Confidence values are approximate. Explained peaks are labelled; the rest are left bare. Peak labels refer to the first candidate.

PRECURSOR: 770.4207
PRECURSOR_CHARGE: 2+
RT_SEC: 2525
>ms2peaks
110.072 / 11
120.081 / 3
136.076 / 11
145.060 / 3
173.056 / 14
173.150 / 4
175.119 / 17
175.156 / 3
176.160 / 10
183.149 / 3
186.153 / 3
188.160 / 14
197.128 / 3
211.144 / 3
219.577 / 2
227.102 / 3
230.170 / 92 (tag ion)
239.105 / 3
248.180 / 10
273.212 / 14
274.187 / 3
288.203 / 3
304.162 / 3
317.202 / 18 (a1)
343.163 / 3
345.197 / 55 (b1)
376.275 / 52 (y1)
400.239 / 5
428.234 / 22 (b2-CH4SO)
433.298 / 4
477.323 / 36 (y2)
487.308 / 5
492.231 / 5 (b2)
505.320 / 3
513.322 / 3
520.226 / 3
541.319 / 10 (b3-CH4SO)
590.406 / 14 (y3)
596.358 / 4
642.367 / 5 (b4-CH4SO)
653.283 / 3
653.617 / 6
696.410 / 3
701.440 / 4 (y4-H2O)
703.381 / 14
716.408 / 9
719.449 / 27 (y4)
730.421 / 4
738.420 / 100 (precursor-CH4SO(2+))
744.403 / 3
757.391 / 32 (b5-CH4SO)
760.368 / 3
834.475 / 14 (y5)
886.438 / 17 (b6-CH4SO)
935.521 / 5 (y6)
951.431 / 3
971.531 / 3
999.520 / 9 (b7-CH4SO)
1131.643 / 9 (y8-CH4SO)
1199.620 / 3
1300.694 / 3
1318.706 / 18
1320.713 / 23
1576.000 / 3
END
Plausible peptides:
  [+229.1629]-DM[+15.9949]LTDEITK[+229.1629], confident, 99%
Elemental formula: C60[13C]8H116N12[15N]2O23S; Monoisotopic mass: 1538.8268 Da; Error: +0.1 ppm; Share of listed intensity explained: 66%; Cleavages seen: 8 of 8; Organism: Mus musculus; Stretches of unproven order: none

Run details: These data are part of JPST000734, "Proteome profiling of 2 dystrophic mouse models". Organism of origin: Mus musculus. Sample details: strain: C57BL/6 background; material: tibialis anterior muscle; health: mixed: healthy and Duchenne muscular dystrophy models; time: 16 weeks of age; multiplexed genotypes: wild type, mdx, mdx52 (3 mice each); fraction: IEF fraction 14. Proteolysis was carried out with trypsin. Spectra from Q Exactive, fragmentation method HCD.